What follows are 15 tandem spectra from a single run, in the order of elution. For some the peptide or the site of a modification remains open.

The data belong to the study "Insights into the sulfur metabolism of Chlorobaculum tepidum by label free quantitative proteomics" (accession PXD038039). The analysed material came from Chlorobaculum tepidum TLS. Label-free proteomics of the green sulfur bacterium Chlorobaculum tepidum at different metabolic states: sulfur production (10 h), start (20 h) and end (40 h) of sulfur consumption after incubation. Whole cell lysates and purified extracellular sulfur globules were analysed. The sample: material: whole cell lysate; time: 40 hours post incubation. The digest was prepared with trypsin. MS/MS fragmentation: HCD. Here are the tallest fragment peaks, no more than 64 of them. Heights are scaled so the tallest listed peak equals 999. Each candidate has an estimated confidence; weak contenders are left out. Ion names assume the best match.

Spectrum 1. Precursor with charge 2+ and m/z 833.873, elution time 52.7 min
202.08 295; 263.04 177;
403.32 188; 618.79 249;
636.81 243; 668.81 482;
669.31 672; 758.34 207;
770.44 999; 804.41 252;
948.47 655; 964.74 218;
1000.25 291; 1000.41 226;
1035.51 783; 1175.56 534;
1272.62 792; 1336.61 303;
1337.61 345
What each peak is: y7 = 804.41, y9 +GS = 948.47, y10 +S = 1035.51, y13 +PGM[Oxidation] = 1336.61, y13²⁺ = 668.81, b2 +NS = 202.08, y12-CH4SO = 1175.56, y13-CH4SO = 1272.62, y13-CH4SO²⁺ = 636.81, y13²⁺ isotope = 669.31, y13 isotope = 1337.61
Peptide call: NSEPGM[Oxidation]SGSSSNEVLR
Confidence: fairly confident
Modified residues: oxidation on M6
Order not shown by the fragments: N1-S2, P4-M6, G8-S9, S10-R16

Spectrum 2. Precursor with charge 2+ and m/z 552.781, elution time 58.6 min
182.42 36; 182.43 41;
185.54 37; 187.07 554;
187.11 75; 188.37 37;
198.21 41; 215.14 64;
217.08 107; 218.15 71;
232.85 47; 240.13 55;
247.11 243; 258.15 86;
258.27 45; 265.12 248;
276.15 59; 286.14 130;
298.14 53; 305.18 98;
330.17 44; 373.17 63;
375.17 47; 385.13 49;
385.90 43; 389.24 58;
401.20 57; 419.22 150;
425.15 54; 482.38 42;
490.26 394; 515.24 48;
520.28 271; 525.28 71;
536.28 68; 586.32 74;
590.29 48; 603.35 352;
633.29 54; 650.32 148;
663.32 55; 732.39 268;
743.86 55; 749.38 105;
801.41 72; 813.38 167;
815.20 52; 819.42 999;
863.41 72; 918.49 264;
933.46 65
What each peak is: y2 +AK = 218.15, y3 +S = 305.18, y4 +N = 419.22, y5 +A = 490.26, y6 +I = 603.35, y7 +E = 732.39, y8 +S = 819.42, y9 +V = 918.49, b2 +GE = 187.07, b3 +V = 286.14, b4 +S = 373.17, y6-NH3 = 586.32, y8-H2O = 801.41, y8-H2O²⁺ = 401.20, a3 = 258.15, int VS = 187.11, int SE = 217.08, int SEI = 330.17
Peptide call: GEVSEIANSAK
Confidence: confident
Modified residues: none
Order not shown by the fragments: G1-E2, A10-K11
Probably co-isolated: EYYNM[Oxidation]LEK, 2+, precursor 553.25. Ions: y2 = 276.15, y3 = 389.24, y4 = 536.28, y5 = 650.32, y6 = 813.38

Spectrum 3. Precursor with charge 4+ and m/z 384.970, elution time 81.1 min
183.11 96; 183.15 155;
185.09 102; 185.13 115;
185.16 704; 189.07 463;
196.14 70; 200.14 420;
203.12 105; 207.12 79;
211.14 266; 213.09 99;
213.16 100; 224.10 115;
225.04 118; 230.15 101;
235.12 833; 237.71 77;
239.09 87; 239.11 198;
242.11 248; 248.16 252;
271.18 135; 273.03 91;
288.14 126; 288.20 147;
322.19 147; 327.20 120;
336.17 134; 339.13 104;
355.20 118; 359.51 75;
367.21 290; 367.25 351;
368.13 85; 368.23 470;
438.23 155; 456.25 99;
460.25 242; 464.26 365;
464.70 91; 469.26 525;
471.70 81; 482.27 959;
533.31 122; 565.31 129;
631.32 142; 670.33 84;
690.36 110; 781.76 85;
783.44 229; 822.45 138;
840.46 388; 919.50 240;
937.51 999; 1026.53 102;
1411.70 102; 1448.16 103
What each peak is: y2 +TK = 248.16, y4 +PH = 482.27, y7 +SIT = 783.44, y8 +G = 840.46, y9 +P = 937.51, y9²⁺ = 469.26, y10²⁺ +K = 533.31, b2 +GM = 189.07, b3 +V = 288.14, y2-H2O = 230.15, y3-H2O = 367.21, y4-H2O = 464.26, y5-H2O = 565.31, y8-H2O = 822.45, y9-H2O = 919.50, y9-H2O²⁺ = 460.25, int IA = 185.13, int VI-CO = 185.16, int AK = 200.14, int PH-CO = 207.12, int VI = 213.16, int PGS-H2O = 224.10, int PH = 235.12, int HT = 239.11, int PGS = 242.11, int TPH = 336.17, int PGSI = 355.20, int PGSIT = 456.25
Peptide call: GMVIAKPGSITPHTK
Confidence: confident
Modified residues: none
Order not shown by the fragments: G1-M2, I4-A5, S9-T11, P12-H13, T14-K15

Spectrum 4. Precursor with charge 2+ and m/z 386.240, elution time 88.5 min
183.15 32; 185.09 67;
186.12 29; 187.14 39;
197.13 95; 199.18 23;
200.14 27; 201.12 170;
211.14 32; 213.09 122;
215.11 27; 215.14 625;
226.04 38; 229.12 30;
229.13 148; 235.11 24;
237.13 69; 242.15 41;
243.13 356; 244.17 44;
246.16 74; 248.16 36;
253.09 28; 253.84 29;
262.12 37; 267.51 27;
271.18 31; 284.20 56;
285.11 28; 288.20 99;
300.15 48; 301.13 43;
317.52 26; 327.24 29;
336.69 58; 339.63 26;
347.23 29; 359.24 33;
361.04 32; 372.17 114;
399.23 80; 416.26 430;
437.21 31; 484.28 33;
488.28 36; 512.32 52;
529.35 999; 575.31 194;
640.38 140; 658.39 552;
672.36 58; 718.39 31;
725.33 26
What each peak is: y2 +AR = 246.16, y3 +L = 359.24, y4 +G = 416.26, y5 +L = 529.35, y6 +E = 658.39, b2 +IE = 243.13, y2-NH3 = 229.13, y4-NH3 = 399.23, y5-NH3 = 512.32, y6-H2O = 640.38, a2 = 215.14, int GLA = 242.15, int LGL = 284.20, int ELG = 300.15
Peptide call: IELGLAR
Confidence: confident
Modified residues: none
Order not shown by the fragments: A6-R7

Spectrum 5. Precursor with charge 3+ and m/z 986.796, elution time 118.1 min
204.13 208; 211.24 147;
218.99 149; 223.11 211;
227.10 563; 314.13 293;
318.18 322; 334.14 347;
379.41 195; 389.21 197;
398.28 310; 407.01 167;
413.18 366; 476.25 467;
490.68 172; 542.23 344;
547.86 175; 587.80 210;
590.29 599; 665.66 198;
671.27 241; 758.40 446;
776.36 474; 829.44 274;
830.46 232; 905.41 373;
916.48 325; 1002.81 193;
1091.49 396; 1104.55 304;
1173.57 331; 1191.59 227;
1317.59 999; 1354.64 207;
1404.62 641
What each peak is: y2 +GK = 204.13, y3 +N = 318.18, y4 +A = 389.21, y5 +S = 476.25, y6 +N = 590.29, y7 +W = 776.36, y8 +E = 905.41, y9 +W = 1091.49, y11 +PE = 1317.59, y12 +S = 1404.62, b4 = 398.28, b8 = 758.40, b9 +A = 829.44, b10 +S = 916.48, b12 +ST = 1104.55, b13 +S = 1191.59, b14 +Y = 1354.64, b13-H2O = 1173.57, int PE = 227.10, int SPE = 314.13, int PEW = 413.18, int PEWE = 542.23
Peptide call: KVGISSADASSTSYTVSPEWEWNSANGK
Confidence: confident
Modified residues: none
Order not shown by the fragments: K1-I4, S5-D8, S11-T12, T15-V16, P18-E19, G27-K28

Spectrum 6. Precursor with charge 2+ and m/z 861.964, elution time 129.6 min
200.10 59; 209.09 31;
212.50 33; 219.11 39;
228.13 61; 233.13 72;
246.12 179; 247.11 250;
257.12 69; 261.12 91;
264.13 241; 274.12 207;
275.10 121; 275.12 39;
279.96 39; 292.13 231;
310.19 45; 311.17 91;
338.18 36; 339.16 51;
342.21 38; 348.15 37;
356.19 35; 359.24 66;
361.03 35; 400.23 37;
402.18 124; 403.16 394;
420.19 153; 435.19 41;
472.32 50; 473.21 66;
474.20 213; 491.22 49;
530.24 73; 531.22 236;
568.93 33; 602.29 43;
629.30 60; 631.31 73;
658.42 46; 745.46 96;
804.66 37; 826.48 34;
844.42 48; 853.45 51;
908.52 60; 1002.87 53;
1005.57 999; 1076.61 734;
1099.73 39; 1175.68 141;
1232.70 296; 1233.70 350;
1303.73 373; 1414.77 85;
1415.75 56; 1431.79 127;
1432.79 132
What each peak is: y3 +ALR = 359.24, y4 +L = 472.32, y6 +SV = 658.42, y7 +S = 745.46, y8 +Y = 908.52, y9 +P = 1005.57, y10 +A = 1076.61, y11 +V = 1175.68, y12 +G = 1232.70, y13 +A = 1303.73, y14 +Q = 1431.79, b2 +QY = 292.13, b3 +Q = 420.19, b4 +A = 491.22, y3-NH3 = 342.21, y14-NH3 = 1414.77, b2-H2O = 274.12, b2-NH3 = 275.10, b3-H2O = 402.18, b3-NH3 = 403.16, b4-H2O = 473.21, b4-NH3 = 474.20, b5-H2O = 530.24, b5-NH3 = 531.22, b6-H2O = 629.30, a2 = 264.13, prec-NH3²⁺ = 853.45, int QA = 200.10, int AGV = 228.13, int PY-CO = 233.13, int QAG = 257.12, int PY = 261.12, int PYS = 348.15, int QAGV = 356.19, int PYSS = 435.19, y12 isotope = 1233.70, y14 isotope = 1432.79
Peptide call: QYQAGVAPYSSVLALR
Confidence: confident
Modified residues: none
Order not shown by the fragments: Q1-Y2, S11-V12, A14-R16

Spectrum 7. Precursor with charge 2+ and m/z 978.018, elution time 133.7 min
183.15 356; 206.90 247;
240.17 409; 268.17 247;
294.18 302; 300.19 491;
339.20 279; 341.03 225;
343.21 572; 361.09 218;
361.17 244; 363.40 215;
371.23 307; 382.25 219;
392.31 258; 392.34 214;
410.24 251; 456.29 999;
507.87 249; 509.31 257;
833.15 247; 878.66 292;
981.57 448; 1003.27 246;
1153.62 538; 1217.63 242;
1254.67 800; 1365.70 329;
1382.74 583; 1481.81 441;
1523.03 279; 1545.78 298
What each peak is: y3 +PAR = 343.21, y4 +I = 456.29, y11 = 1217.63, y14 +VQT = 1545.78, b3 +GPI = 268.17, b4 +A = 339.20, b5 +A = 410.24, b6 +V = 509.31, y9-CH4SO = 981.57, y11-CH4SO = 1153.62, y12-CH4SO = 1254.67, a3 = 240.17, a5 = 382.25
Peptide call: GPIAAVQTGDM[Oxidation]ITIDIPAR
Confidence: fairly confident
Modified residues: oxidation on M11
Order not shown by the fragments: G1-I3, Q7-T8, G9-D15, P17-R19

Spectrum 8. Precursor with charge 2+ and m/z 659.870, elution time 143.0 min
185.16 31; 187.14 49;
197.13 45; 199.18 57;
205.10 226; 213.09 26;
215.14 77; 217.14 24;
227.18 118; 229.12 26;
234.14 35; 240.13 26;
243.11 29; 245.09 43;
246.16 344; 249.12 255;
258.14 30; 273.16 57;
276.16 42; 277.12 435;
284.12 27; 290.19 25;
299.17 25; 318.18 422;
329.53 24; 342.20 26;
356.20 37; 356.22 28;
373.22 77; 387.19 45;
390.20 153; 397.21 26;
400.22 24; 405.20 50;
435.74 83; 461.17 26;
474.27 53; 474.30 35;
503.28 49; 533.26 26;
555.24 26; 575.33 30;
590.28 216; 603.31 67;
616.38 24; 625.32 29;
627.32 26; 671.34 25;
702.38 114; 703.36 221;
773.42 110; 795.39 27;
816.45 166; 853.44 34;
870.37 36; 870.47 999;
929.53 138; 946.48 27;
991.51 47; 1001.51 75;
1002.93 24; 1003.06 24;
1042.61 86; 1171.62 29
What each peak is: y2 +EK = 276.16, y3 +E = 405.20, y4 +Q = 533.26, y5 +G = 590.28, y6 +I = 703.36, y7 +L = 816.45, y8 +L = 929.53, y9 +I = 1042.61, b2 +FE = 277.12, b3 +I = 390.20, b4 +L = 503.28, b5 +L = 616.38, y2-H2O = 258.14, y3-H2O = 387.19, a2 = 249.12, int IGQ = 299.17, int EIL = 356.22
Peptide call: FEILLIGQEEK
Confidence: fairly confident
Modified residues: none
Order not shown by the fragments: F1-E2, E10-K11
Probably co-isolated: FGLMPAVELDAR, 2+, precursor 659.84. Ions: b2 = 205.10, y2 = 246.16, b3 = 318.18, y4 = 474.27, y5 = 603.31, y6 = 702.38, y7 = 773.42, y8 = 870.47, y9 = 1001.51, y11 = 1171.62

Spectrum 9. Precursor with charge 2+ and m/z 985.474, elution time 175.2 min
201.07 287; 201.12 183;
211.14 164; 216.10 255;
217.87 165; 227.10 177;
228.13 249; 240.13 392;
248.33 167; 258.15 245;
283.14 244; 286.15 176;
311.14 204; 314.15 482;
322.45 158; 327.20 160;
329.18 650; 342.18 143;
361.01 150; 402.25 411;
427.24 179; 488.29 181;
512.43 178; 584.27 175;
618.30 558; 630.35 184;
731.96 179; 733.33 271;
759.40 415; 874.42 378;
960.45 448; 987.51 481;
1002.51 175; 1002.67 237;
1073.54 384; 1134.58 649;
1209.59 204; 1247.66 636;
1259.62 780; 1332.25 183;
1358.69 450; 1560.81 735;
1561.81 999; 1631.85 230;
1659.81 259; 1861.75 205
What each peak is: y5 = 618.30, y6 +D = 733.33, y8 +NI = 960.45, y9 +L = 1073.54, y10 +W = 1259.62, y11 +V = 1358.69, y14 +DSV = 1659.81, b2 +YF = 311.14, a2 = 283.14
Peptide call: YFDSVVWLNIDGEAWR
Confidence: fairly confident
Modified residues: none
Order not shown by the fragments: Y1-F2, D3-V5, N9-I10, G12-R16

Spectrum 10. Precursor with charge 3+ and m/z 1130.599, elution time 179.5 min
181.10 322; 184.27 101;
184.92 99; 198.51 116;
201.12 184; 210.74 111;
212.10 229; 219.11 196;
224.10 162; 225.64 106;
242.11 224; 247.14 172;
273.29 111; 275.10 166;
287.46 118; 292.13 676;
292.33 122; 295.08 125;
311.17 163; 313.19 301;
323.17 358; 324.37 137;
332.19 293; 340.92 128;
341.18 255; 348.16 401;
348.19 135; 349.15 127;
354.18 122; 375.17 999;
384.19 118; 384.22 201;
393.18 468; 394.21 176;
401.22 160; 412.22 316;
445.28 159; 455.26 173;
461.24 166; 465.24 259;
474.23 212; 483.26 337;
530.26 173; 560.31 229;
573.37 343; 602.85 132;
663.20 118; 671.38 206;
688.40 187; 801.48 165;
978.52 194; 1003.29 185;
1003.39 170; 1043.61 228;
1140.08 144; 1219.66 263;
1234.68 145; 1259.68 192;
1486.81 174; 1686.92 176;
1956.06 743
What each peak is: y3 +NAK = 332.19, y4 +I = 445.28, y5 +K = 573.37, y6 +D = 688.40, y7 +L = 801.48, y9 +EL = 1043.61, y11 +TD = 1259.68, y13 +NL = 1486.81, y15 +SL = 1686.92, y18 +PTA = 1956.06, y18²⁺ = 978.52, y24²⁺ = 1219.66, b2 +YQ = 292.13, b3 +T = 393.18, y2-NH3 = 201.12, y6-NH3 = 671.38, b2-NH3 = 275.10, b3-H2O = 375.17, b4-H2O = 474.23, int FA = 219.11, int PGS-H2O = 224.10, int PGS = 242.11, int VF = 247.14, int PGSV = 341.18, int FAE = 348.16, int TVF = 348.19, int PGSVA = 412.22, int FAEL = 461.24, int PGSVAA = 483.26
Peptide call: YQTVFAELPGSVAAPTASLNLTDELLDKINAK
Confidence: fairly confident
Modified residues: none
Order not shown by the fragments: Y1-Q2, V4-L8, P9-A14, P15-A17, S18-L19, N20-L21, T22-D23, E24-L25, N30-K32

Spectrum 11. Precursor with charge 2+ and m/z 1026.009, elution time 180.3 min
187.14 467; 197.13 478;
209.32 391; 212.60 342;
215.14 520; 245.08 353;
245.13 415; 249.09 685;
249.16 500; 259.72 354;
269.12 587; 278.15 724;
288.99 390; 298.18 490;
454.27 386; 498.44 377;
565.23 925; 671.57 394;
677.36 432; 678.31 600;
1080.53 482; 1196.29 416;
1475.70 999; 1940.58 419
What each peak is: y2 +MK = 278.15, y5 +GDD = 565.23, y6 +L = 678.31, y13 = 1475.70, b2 +IT = 215.14, b2-H2O = 197.13, b3-H2O = 298.18, a2 = 187.14, int DE = 245.08, int TM[Oxidation] = 249.09
Peptide call: ITTM[Oxidation]LNQVVDEILGDDMK
Confidence: fairly confident
Modified residues: oxidation on M4
Order not shown by the fragments: I1-T2, T3-L5, N6-I12, G14-D16, M17-K18

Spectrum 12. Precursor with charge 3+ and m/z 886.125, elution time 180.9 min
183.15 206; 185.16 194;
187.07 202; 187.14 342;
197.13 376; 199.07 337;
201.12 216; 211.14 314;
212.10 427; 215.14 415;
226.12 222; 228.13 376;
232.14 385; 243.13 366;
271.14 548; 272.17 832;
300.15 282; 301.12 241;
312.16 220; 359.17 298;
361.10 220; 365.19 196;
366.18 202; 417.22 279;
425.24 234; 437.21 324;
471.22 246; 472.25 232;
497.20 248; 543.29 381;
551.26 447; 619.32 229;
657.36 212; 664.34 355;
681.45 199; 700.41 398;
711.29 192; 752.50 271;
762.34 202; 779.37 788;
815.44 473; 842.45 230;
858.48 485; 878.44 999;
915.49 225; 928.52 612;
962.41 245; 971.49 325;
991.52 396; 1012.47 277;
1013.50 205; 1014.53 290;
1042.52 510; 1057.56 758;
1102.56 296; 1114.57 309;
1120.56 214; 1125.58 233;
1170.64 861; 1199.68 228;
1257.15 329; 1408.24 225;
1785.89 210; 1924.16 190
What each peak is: y2 +GR = 232.14, y6 = 700.41, y7 +D = 815.44, y8 +I = 928.52, y9 +E = 1057.56, y10 +I = 1170.64, b2 +GE = 187.07, b3 +I = 300.15
Peptide call: GEILGLSEESDGSLVIEIDNQLLGR
Confidence: fairly confident
Modified residues: none
Order not shown by the fragments: G1-E2, L4-V15, N20-L23, G24-R25

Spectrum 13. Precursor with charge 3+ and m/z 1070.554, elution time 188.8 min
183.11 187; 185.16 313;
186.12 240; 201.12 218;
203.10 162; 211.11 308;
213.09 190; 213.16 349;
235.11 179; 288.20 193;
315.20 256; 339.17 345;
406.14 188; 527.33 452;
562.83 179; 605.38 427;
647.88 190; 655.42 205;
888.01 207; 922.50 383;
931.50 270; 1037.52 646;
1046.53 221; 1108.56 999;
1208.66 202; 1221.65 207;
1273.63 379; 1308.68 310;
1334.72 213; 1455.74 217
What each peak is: y2 +LR = 288.20, y5 +FGI = 605.38, y8 +TTD = 922.50, y9 +D = 1037.52, y10 +A = 1108.56, y11 +I = 1221.65, y12 +S = 1308.68, y13 +F = 1455.74
Peptide call: LTELTGILADNDINISAFSIADTTDFGILR
Confidence: fairly confident
Modified residues: none
Order not shown by the fragments: L1-A17, T23-D25, F26-I28, L29-R30

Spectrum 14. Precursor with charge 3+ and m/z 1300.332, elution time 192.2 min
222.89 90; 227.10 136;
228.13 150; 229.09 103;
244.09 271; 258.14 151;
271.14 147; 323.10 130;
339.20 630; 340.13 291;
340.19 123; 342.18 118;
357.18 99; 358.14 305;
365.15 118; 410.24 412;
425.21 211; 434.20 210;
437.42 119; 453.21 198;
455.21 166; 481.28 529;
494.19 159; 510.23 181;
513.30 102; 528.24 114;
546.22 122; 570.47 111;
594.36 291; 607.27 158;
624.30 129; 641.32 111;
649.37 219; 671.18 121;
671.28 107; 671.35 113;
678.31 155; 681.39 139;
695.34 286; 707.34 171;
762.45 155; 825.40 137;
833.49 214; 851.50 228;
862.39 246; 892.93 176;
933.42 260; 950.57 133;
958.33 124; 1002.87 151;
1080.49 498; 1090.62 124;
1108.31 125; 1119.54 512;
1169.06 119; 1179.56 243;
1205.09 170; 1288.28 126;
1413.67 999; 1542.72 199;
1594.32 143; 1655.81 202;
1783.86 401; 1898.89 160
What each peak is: y4 = 434.20, y8 = 862.39, y9 +A = 933.42, y10 +F = 1080.49, y11 +V = 1179.56, y13 +PH = 1413.67, y13²⁺ = 707.34, y14 +E = 1542.72, y15 +I = 1655.81, y17 +GA = 1783.86, y18 +D = 1898.89, y21²⁺ +PEL = 1119.54, y22²⁺ +V = 1169.06, y31²⁺ = 1594.32, b2 +EN = 244.09, b3 +N = 358.14, b5 +LG = 528.24, b6 +L = 641.32, y5-NH3 = 546.22, b3-H2O = 340.13, b4-H2O = 453.21, b5-H2O = 510.23, b6-NH3 = 624.30, b7-NH3 = 695.34, int PE = 227.10, int NL = 228.13, int NN = 229.09, int SVA = 258.14, int QAA = 271.14, int PLQ = 339.20, int PEL = 340.19, int NNL = 342.18, int LDGA = 357.18, int APLQ = 410.24, int PELD = 455.21, int PLQAA = 481.28, int PLQAAL = 594.36
Peptide call: ENNLGLAPLQAALSVAVPELDGAIEPHVFAGLEEGSDR
Confidence: fairly confident
Modified residues: none
Order not shown by the fragments: E1-N2, L4-G5, P8-A16, P18-L20, G22-A23, P26-H27, G31-E34, G35-R38

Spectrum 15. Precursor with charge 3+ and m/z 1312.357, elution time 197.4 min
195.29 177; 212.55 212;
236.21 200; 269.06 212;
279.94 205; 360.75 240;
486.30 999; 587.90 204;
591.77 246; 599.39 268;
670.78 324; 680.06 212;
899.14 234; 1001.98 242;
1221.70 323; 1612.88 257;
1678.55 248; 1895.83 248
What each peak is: y4 = 486.30, y5 +L = 599.39, y10 = 1221.70, y13 +LYD = 1612.88
Peptide call: ALGTPFM[Oxidation]GHSGVVWLVQEIVNALYDTLFNFLPITR
Confidence: tentative